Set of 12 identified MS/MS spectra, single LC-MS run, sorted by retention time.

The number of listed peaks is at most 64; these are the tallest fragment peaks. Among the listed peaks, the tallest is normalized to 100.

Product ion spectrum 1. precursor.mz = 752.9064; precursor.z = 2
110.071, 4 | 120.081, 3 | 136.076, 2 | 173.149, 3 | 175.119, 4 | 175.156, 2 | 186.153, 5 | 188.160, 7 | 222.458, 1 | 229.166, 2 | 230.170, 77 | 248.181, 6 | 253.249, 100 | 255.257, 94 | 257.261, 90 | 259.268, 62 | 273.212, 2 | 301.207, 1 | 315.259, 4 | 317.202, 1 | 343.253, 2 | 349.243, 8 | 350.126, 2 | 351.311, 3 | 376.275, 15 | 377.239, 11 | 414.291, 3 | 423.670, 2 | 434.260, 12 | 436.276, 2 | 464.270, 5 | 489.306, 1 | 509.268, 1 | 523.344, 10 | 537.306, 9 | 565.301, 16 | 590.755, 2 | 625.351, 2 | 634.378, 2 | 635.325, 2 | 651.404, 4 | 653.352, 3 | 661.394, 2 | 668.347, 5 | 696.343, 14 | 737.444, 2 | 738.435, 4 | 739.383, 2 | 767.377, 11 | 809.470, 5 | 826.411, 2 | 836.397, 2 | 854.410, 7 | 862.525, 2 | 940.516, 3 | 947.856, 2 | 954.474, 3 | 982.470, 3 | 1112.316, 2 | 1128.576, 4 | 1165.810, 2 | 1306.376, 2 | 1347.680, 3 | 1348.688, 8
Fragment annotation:
- 376.28: y1 +K[TMT6plex]
- 523.34: y2 +F
- 651.40: y3 +Q
- 738.44: y4 +S
- 809.47: y5 +A
- 940.52: y6 +M
- 1128.58: y8 +GM
- 377.24: b1 +[TMT6plex]-F
- 434.26: b2 +G
- 565.30: b3 +M
- 696.34: b4 +M
- 767.38: b5 +A
- 854.41: b6 +S
- 982.47: b7 +Q
- 634.38: y3-NH3
- 836.40: b6-H2O
- 349.24: a1
- 537.31: a3
- 668.35: a4
- 739.38: a5
- 826.41: a6
- 954.47: a7
- 120.08: imm(F)
- 230.17: cleaved tag
Plausible peptides:
1. [TMT6plex]-FGMMASQFK[TMT6plex] (prob. 99%)
Modified residues: a TMT 6/10/11-plex tag on the N-terminus and a TMT 6/10/11-plex tag on K9 | Precursor error: -0.1 ppm

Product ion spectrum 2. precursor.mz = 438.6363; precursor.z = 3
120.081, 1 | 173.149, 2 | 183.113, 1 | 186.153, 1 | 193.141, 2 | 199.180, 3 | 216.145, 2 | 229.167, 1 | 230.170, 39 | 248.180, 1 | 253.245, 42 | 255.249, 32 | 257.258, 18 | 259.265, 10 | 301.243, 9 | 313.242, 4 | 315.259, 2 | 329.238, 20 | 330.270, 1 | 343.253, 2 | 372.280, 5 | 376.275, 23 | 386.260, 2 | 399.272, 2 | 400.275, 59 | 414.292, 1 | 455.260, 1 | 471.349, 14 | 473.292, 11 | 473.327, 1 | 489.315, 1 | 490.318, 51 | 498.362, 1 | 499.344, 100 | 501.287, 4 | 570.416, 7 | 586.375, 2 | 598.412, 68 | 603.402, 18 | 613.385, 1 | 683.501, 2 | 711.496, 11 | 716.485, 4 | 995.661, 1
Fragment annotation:
- 376.28: y1 +K[TMT6plex]
- 490.32: y2 +N
- 603.40: y3 +L
- 716.49: y4 +L
- 329.24: b1 +[TMT6plex]-V
- 400.28: b2 +A
- 499.34: b3 +V
- 598.41: b4 +V
- 711.50: b5 +L
- 473.29: y2-NH3
- 586.38: y3-NH3
- 301.24: a1
- 372.28: a2
- 471.35: a3
- 570.42: a4
- 683.50: a5
- 230.17: cleaved tag
Plausible peptides:
1. [TMT6plex]-VAVVLLNK[TMT6plex] (prob. 99%)
Modified residues: a TMT 6/10/11-plex tag on the N-terminus and a TMT 6/10/11-plex tag on K8 | Precursor error: +1.7 ppm

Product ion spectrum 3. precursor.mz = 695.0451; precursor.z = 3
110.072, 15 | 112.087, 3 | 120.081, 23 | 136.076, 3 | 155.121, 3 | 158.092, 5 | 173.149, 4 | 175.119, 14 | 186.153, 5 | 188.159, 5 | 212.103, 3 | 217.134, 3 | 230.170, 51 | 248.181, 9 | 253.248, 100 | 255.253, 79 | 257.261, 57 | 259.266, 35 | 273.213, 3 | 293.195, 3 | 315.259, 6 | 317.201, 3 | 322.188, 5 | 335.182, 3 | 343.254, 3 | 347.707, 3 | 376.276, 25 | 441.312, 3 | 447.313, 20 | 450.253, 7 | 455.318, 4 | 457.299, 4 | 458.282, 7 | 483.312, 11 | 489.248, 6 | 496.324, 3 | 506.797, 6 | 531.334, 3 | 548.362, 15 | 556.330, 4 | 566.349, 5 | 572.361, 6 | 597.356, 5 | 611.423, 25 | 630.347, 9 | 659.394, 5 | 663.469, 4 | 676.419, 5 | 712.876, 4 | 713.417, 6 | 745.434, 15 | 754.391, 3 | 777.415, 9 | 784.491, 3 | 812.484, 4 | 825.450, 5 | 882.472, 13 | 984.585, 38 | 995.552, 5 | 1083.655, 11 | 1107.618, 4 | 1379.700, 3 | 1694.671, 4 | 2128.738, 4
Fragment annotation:
- 376.28: y1 +K[+229.1629]
- 447.31: y2 +A
- 548.36: y3 +T
- 676.42: y4 +Q
- 343.25: b1 +[+229.1629]-I
- 458.28: b2 +D
- 450.25: b6 2+
- 506.80: b7 2+ +I
- 556.33: b8 2+ +V
- 531.33: y3-NH3
- 659.39: y4-NH3
- 597.36: b3-NH3
- 347.71: b4-NH3 2+
- 825.45: b5-NH3
- 882.47: b6-NH3
- 995.55: b7-NH3
- 315.26: a1
- 112.09: imm(R-NH3)
- 120.08: imm(F)
- 230.17: cleaved tag
Plausible peptides:
1. [+229.1629]-IDRPMGIVC[+45.9877]FQTAK[+229.1629] (prob. 90%)

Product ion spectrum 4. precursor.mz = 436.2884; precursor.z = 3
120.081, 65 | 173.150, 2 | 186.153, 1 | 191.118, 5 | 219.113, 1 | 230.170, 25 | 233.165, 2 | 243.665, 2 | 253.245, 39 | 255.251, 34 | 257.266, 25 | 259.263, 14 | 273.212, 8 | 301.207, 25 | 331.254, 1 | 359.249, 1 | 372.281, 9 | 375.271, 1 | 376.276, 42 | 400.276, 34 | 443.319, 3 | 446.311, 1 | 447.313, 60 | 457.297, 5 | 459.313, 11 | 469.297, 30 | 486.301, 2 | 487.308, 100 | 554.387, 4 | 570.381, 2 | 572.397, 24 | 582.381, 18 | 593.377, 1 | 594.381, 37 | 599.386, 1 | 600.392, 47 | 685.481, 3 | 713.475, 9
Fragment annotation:
- 376.28: y1 +K[TMT6plex]
- 447.31: y2 +A
- 594.38: y3 +F
- 301.21: b1 +[TMT6plex]-A
- 400.28: b2 +V
- 487.31: b3 +S
- 600.39: b4 +L
- 713.48: b5 +I
- 359.25: y1-NH3
- 469.30: b3-H2O
- 582.38: b4-H2O
- 273.21: a1
- 372.28: a2
- 459.31: a3
- 572.40: a4
- 685.48: a5
- 191.12: int. FA-CO
- 219.11: int. FA
- 120.08: imm(F)
- 230.17: cleaved tag
Plausible peptides:
1. [TMT6plex]-AVSLIFAK[TMT6plex] (prob. 99%)
Modified residues: a TMT 6/10/11-plex tag on the N-terminus and a TMT 6/10/11-plex tag on K8 | Precursor error: +0.6 ppm

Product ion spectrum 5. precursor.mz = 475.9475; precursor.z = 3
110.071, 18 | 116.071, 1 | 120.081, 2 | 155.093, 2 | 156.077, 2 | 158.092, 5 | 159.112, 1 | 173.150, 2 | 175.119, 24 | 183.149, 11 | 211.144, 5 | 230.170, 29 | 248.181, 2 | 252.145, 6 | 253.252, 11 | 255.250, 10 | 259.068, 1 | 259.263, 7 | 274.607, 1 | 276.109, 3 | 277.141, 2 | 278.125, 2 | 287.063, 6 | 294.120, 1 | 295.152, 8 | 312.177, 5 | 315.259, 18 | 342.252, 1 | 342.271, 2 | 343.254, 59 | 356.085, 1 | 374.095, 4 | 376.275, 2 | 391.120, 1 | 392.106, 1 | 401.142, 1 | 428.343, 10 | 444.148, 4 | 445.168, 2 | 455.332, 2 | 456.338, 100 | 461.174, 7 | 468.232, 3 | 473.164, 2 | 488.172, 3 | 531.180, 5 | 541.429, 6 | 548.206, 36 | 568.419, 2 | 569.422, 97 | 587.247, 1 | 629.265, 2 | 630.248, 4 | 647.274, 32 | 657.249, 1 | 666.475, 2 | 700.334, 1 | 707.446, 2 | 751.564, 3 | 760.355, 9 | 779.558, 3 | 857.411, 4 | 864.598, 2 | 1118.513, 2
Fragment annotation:
- 175.12: y1 +R
- 312.18: y2 +H
- 461.17: y3 +C[+45.9877]
- 548.21: y4 +S
- 274.61: y4 2+
- 647.27: y5 +V
- 760.36: y6 +L
- 857.41: y7 +P
- 343.25: b1 +[+229.1629]-L
- 456.34: b2 +L
- 569.42: b3 +L
- 666.48: b4 +P
- 779.56: b5 +L
- 158.09: y1-NH3
- 295.15: y2-NH3
- 444.15: y3-NH3
- 531.18: y4-NH3
- 629.27: y5-H2O
- 630.25: y5-NH3
- 315.26: a1
- 428.34: a2
- 541.43: a3
- 751.56: a5
- 183.15: int. LP-CO
- 211.14: int. LP
- 259.07: int. C[+45.9877]H-CO
- 287.06: int. C[+45.9877]H
- 356.09: int. SC[+45.9877]H-H2O
- 374.10: int. SC[+45.9877]H
- 473.16: int. VSC[+45.9877]H
- 110.07: imm(H)
- 230.17: cleaved tag
Plausible peptides:
1. [+229.1629]-LLLPLVSC[+45.9877]HR (prob. 90%)

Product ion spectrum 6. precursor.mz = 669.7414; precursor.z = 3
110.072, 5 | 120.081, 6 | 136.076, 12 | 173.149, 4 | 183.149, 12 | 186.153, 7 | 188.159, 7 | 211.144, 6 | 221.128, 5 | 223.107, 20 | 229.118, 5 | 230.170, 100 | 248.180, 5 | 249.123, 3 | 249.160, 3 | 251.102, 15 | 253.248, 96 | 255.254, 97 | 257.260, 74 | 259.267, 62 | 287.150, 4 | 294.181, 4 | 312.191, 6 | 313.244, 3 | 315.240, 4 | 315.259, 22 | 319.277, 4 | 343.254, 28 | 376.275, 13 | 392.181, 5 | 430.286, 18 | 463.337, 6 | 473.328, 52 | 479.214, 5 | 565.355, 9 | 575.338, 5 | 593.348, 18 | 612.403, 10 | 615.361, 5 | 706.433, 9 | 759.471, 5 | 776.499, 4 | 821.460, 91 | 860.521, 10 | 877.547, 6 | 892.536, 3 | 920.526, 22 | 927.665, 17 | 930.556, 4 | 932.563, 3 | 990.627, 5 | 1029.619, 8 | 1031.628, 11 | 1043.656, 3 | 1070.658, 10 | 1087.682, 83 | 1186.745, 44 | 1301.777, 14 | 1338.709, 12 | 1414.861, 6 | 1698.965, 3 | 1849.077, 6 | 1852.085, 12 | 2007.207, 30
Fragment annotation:
- 376.28: y1 +K[TMT6plex]
- 473.33: y2 +P
- 776.50: y4 +FR
- 877.55: y5 +T
- 990.63: y6 +I
- 1087.68: y7 +P
- 1186.75: y8 +V
- 1301.78: y9 +D
- 1414.86: y10 +I
- 343.25: b1 +[TMT6plex]-I
- 430.29: b2 +S
- 593.35: b3 +Y
- 706.43: b4 +I
- 821.46: b5 +D
- 920.53: b6 +V
- 612.40: y3-NH3
- 759.47: y4-NH3
- 860.52: y5-NH3
- 1070.66: y7-NH3
- 575.34: b3-H2O
- 315.26: a1
- 565.36: a3
- 892.54: a6
- 2007.21: precursor
- 183.15: int. PI-CO
- 211.14: int. PI
- 221.13: int. TF-CO
- 223.11: int. SY-CO
- 229.12: int. ID
- 249.12: int. TF
- 251.10: int. SY
- 294.18: int. PIT-H2O
- 312.19: int. PIT
- 392.18: int. YID
- 479.21: int. SYID
- 615.36: int. PITFR
- 120.08: imm(F)
- 136.08: imm(Y)
- 230.17: cleaved tag
Plausible peptides:
1. [TMT6plex]-ISYIDVPITFRPK[TMT6plex] (prob. 99%)
Modified residues: a TMT 6/10/11-plex tag on the N-terminus and a TMT 6/10/11-plex tag on K13 | Precursor error: +2.7 ppm

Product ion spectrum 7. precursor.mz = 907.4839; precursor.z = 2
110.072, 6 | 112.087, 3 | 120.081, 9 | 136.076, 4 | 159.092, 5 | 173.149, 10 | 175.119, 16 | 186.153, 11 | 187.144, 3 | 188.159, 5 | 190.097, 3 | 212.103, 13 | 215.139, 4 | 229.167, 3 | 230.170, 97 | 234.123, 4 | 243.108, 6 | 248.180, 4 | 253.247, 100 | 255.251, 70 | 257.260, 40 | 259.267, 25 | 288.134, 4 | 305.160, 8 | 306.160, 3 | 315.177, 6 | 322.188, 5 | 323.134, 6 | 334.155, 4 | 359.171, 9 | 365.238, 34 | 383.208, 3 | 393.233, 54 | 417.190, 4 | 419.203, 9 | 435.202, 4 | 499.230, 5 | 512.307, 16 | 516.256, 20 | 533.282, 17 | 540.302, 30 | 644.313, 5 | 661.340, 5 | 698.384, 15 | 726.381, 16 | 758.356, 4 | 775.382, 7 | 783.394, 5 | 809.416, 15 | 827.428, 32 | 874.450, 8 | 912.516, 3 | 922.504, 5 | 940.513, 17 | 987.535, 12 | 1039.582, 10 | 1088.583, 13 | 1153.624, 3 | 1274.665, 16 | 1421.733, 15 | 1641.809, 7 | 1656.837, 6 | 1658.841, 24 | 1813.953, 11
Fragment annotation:
- 175.12: y1 +R
- 322.19: y2 +F
- 533.28: y4 +PN
- 661.34: y5 +Q
- 775.38: y6 +N
- 874.45: y7 +V
- 987.54: y8 +L
- 1088.58: y9 +T
- 1274.67: y10 +W
- 1421.73: y11 +F
- 393.23: b1 +[TMT6plex]-Y
- 540.30: b2 +F
- 726.38: b3 +W
- 827.43: b4 +T
- 940.51: b5 +L
- 1039.58: b6 +V
- 1153.62: b7 +N
- 305.16: y2-NH3
- 419.20: y3-NH3
- 516.26: y4-NH3
- 644.31: y5-NH3
- 758.36: y6-NH3
- 809.42: b4-H2O
- 922.50: b5-H2O
- 365.24: a1
- 512.31: a2
- 698.38: a3
- 912.52: a5
- 1813.95: precursor
- 187.14: int. TL-CO
- 212.10: int. PN
- 215.14: int. TL
- 243.11: int. NQ
- 288.13: int. WT
- 306.16: int. FW-CO
- 334.16: int. FW
- 359.17: int. PNF
- 417.19: int. FWT-H2O
- 435.20: int. FWT
- 112.09: imm(R-NH3)
- 120.08: imm(F)
- 136.08: imm(Y)
- 159.09: imm(W)
- 230.17: cleaved tag
Plausible peptides:
1. [TMT6plex]-YFWTLVNQPNFR (prob. 99%)
Modified residues: a TMT 6/10/11-plex tag on the N-terminus | Precursor error: +1.0 ppm

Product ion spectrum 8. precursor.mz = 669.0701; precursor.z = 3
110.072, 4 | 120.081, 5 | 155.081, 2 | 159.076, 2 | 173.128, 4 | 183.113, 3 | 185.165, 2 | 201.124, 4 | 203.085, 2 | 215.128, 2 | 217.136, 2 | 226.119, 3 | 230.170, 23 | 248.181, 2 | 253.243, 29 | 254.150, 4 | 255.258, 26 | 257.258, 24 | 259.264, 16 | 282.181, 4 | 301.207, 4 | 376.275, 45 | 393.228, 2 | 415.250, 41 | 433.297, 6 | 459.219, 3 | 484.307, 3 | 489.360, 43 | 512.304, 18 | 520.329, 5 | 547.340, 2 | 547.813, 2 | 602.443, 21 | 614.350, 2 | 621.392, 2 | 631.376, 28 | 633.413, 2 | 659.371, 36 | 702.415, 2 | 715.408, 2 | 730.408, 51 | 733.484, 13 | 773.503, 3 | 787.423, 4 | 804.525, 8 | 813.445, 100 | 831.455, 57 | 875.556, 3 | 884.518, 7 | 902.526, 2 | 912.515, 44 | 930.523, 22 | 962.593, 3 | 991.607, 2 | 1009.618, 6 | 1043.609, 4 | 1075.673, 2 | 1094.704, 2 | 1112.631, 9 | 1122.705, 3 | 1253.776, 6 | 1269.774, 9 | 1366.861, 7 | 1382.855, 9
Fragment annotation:
- 376.28: y1 +K[TMT6plex]
- 489.36: y2 +L
- 602.44: y3 +L
- 733.48: y4 +M
- 804.53: y5 +A
- 875.56: y6 +A
- 962.59: y7 +S
- 1075.67: y8 +L
- 301.21: b1 +[TMT6plex]-A
- 415.25: b2 +N
- 512.30: b3 +P
- 659.37: b4 +F
- 730.41: b5 +A
- 831.46: b6 +T
- 930.52: b7 +V
- 1043.61: b8 +L
- 813.45: b6-H2O
- 912.52: b7-H2O
- 1112.63: b9-H2O
- 484.31: a3
- 631.38: a4
- 702.42: a5
- 902.53: a7
- 159.08: int. SA
- 173.13: int. TV-CO
- 183.11: int. TV-H2O
- 201.12: int. TV
- 203.09: int. AM
- 120.08: imm(F)
- 230.17: cleaved tag
Plausible peptides:
1. [TMT6plex]-ANPFATVLSAAMLLK[TMT6plex] (prob. 99%)
Modified residues: a TMT 6/10/11-plex tag on the N-terminus and a TMT 6/10/11-plex tag on K15 | Precursor error: +1.9 ppm

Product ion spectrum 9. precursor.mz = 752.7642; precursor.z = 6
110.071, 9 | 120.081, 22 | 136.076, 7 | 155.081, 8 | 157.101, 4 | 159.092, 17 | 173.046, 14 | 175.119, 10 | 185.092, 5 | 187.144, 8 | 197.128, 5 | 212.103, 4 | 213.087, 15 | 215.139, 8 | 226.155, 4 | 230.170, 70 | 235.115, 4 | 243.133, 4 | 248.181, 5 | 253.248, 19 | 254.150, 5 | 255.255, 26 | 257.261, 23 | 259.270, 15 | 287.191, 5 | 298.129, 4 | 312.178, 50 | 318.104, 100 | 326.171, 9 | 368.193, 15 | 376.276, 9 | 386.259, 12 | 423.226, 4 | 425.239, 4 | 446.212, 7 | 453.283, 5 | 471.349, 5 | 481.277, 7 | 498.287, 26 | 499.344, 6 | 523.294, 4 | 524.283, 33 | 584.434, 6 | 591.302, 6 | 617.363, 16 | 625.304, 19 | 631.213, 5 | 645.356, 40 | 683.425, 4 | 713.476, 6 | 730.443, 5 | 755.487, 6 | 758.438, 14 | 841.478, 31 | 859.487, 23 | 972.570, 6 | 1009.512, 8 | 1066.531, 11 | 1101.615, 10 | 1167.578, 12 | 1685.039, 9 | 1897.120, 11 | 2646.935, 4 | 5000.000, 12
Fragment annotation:
- 175.12: y1 +R
- 312.18: y2 +H
- 625.30: y5 +PTD
- 1009.51: y9
- 1066.53: y10 +G
- 1167.58: y11 +T
- 287.19: b1 +[TMT6plex]-G
- 498.29: b3 +PN
- 645.36: b4 +F
- 758.44: b5 +L
- 859.49: b6 +T
- 972.57: b7 +L
- 1101.62: b8 +E
- 1685.04: b11 +ILK[TMT6plex]
- 1897.12: b13 +PD
- 841.48: b6-H2O
- 617.36: a4
- 730.44: a5
- 254.15: int. PGV
- 326.17: int. PDI
- 368.19: int. PGVN
- 425.24: int. PDIV
- 481.28: int. PGVNI
- 584.43: int. ILK[TMT6plex]
- 683.43: int. LK[TMT6plex]PD
- 713.48: int. EILK[TMT6plex]
- 110.07: imm(H)
- 120.08: imm(F)
- 159.09: imm(W)
- 230.17: cleaved tag
Plausible peptides:
1. [TMT6plex]-GPNFLTLEILK[TMT6plex]PDIVAPGVNILAAWSGVTGPSSLPTDHR (prob. 90%)
Modified residues: a TMT 6/10/11-plex tag on the N-terminus and a TMT 6/10/11-plex tag on K11 | Precursor error: +9.3 ppm

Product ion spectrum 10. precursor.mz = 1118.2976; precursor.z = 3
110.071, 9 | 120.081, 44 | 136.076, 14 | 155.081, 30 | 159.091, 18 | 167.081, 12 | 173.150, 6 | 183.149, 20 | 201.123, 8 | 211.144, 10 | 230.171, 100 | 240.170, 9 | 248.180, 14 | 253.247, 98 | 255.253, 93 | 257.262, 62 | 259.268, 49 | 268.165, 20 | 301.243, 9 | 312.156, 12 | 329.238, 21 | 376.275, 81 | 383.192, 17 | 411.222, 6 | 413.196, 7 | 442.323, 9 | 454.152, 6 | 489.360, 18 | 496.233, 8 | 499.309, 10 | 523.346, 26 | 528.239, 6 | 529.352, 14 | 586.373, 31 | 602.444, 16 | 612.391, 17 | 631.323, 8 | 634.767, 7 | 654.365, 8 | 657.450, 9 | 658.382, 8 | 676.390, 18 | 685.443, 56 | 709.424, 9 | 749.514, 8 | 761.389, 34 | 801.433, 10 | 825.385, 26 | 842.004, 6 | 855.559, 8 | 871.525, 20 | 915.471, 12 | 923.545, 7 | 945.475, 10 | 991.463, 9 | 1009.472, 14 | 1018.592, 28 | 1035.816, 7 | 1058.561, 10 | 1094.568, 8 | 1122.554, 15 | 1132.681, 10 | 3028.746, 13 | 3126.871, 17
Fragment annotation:
- 376.28: y1 +K[+229.1629]
- 489.36: y2 +I
- 602.44: y3 +L
- 749.51: y4 +F
- 676.39: b4
- 825.39: b5 +C[+45.9877]
- 1009.47: b7 +PS
- 1122.55: b8 +L
- 499.31: b3-CH4SO
- 612.39: b4-CH4SO
- 658.38: b4-H2O
- 761.39: b5-CH4SO
- 945.48: b7-CH4SO
- 991.46: b7-H2O
- 1058.56: b8-CH4SO
- 1094.57: a8
- 120.08: imm(F)
- 230.17: cleaved tag
Plausible peptides:
1. [+229.1629]-M[+15.9949]VSIC[+45.9877]PSLVLGPILQSTTNASSLFLIK[+229.1629] (prob. 90%)

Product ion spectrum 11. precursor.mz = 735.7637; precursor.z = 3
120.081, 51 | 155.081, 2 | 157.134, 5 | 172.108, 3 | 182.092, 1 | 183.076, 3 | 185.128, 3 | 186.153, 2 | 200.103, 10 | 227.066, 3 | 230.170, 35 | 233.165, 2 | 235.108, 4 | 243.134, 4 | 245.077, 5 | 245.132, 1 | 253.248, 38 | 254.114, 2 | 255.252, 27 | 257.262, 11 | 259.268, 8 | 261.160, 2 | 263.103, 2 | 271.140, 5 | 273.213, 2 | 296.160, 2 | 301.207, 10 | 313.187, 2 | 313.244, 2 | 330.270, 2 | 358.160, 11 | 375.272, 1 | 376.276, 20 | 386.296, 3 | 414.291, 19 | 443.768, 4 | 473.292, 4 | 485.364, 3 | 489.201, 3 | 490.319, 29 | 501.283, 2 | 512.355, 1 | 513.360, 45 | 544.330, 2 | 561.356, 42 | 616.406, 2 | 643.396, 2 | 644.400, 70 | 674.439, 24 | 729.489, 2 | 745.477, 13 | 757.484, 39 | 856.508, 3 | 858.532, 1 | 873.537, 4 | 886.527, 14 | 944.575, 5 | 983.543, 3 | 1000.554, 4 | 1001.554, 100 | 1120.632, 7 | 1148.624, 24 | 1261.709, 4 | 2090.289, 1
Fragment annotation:
- 376.28: y1 +K[TMT6plex]
- 490.32: y2 +N
- 561.36: y3 +A
- 674.44: y4 +L
- 745.48: y5 +A
- 873.54: y6 +Q
- 944.58: y7 +A
- 301.21: b1 +[TMT6plex]-A
- 414.29: b2 +L
- 513.36: b3 +V
- 644.40: b4 +M
- 757.48: b5 +L
- 886.53: b6 +E
- 1001.55: b7 +D
- 1148.62: b8 +F
- 1261.71: b9 +L
- 473.29: y2-NH3
- 544.33: y3-NH3
- 856.51: y6-NH3
- 983.54: b7-H2O
- 273.21: a1
- 386.30: a2
- 485.36: a3
- 616.41: a4
- 729.49: a5
- 858.53: a6
- 1120.63: a8
- 157.13: int. LA-CO
- 172.11: int. AQ-CO
- 185.13: int. LA
- 200.10: int. AQ
- 227.07: int. ED-H2O
- 233.17: int. FL-CO
- 235.11: int. DF-CO
- 243.13: int. LE
- 245.08: int. ED
- 245.13: int. ML
- 261.16: int. FL
- 263.10: int. DF
- 271.14: int. AQA
- 313.19: int. LAQ
- 358.16: int. LED
- 489.20: int. MLED
- 120.08: imm(F)
- 230.17: cleaved tag
Plausible peptides:
1. [TMT6plex]-ALVMLEDFLAQALANK[TMT6plex] (prob. 99%)
Modified residues: a TMT 6/10/11-plex tag on the N-terminus and a TMT 6/10/11-plex tag on K16 | Precursor error: +2.2 ppm

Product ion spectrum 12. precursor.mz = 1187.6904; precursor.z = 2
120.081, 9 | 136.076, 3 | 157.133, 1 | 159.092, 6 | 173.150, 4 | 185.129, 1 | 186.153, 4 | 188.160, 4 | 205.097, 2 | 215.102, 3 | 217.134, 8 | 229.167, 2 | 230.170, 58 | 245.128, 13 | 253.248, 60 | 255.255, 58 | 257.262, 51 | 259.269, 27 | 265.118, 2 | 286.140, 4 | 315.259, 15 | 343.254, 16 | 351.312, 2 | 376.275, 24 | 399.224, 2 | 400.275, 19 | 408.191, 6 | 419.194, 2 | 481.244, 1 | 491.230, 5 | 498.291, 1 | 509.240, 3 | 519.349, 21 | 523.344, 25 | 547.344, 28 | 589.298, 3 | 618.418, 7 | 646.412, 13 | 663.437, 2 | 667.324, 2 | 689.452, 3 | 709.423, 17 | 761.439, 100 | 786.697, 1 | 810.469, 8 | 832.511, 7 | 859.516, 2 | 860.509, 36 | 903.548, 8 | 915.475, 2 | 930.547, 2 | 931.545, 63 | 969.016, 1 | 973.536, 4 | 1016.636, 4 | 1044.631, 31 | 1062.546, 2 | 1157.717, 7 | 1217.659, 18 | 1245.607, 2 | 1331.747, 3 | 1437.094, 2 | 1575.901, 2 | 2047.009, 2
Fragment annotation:
- 376.28: y1 +K[TMT6plex]
- 523.34: y2 +F
- 709.42: y3 +W
- 810.47: y4 +T
- 973.54: y5 +Y
- 1217.66: y7 +PF
- 343.25: b1 +[TMT6plex]-L
- 400.28: b2 +G
- 547.34: b3 +F
- 646.41: b4 +V
- 761.44: b5 +D
- 860.51: b6 +V
- 931.55: b7 +A
- 1044.63: b8 +L
- 1157.72: b9 +I
- 315.26: a1
- 519.35: a3
- 618.42: a4
- 832.51: a6
- 903.55: a7
- 1016.64: a8
- 157.13: int. AL-CO
- 185.13: int. AL
- 205.10: int. GF
- 215.10: int. VD
- 217.13: int. PF-CO
- 245.13: int. PF
- 265.12: int. YT
- 286.14: int. DVA
- 399.22: int. DVAL
- 408.19: int. PFY
- 419.19: int. GFVD
- 509.24: int. PFYT
- 120.08: imm(F)
- 136.08: imm(Y)
- 159.09: imm(W)
- 230.17: cleaved tag
Plausible peptides:
1. [TMT6plex]-LGFVDVALIPFYTWFK[TMT6plex] (prob. 99%)
Modified residues: a TMT 6/10/11-plex tag on the N-terminus and a TMT 6/10/11-plex tag on K16 | Precursor error: +5.0 ppm

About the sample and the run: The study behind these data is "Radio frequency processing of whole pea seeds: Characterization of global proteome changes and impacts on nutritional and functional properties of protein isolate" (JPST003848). In terms of species, the sample is from Lathyrus oleraceus subsp. oleraceus. The sample: material: seed protein isolate. Digestion protease: trypsin. Which instrument? Q Exactive.